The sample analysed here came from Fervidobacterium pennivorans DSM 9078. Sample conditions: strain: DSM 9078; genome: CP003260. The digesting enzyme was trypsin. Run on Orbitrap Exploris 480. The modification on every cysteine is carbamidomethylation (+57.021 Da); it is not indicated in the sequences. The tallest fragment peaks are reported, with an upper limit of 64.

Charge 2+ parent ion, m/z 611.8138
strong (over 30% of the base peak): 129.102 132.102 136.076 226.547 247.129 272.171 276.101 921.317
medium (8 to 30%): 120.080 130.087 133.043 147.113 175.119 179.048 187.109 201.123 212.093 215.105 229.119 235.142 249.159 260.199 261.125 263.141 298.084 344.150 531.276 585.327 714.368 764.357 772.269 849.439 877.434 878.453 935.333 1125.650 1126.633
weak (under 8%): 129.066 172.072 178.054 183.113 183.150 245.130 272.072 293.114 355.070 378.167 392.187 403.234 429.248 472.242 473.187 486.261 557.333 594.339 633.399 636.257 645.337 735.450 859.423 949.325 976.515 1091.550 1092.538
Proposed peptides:
* IKEDVEYVDL: confident, 99%
Precursor error: +0.1 ppm | Intensity explained: 33% | Cleavages seen: 6 of 9 | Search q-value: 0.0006 | Taxon: Fervidobacterium pennivorans | Specificity: one end was not made by the enzyme
Peak assignments:
  132.102 y1
  136.076 Imm-Y
  229.119 y2-H2O
  247.129 y2
  378.167 int YVD
  472.242 int KEDV
  473.187 int EDVE
  486.261 b4
  557.333 a5
  585.327 b5
  714.368 b6
  849.439 a7
  859.423 b7-H2O
  877.434 b7
  976.515 b8